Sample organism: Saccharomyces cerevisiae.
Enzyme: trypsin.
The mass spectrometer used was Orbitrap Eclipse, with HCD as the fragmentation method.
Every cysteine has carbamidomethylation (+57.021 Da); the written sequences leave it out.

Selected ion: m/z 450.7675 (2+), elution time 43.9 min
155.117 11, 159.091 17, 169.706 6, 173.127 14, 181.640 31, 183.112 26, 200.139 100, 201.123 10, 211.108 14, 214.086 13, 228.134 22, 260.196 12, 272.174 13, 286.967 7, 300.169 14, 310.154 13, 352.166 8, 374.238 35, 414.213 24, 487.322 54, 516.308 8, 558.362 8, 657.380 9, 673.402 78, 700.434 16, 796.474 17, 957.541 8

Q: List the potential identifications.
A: NLWINLK, probable, 95%

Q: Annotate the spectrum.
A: 159.091 imm W; 200.139 a(2); 211.108 b(2)-NH3; 228.134 b(2); 260.196 y(2); 272.174 internal LW-CO; 300.169 internal LW; 374.238 y(3); 414.213 b(3); 487.322 y(4); 673.402 y(5)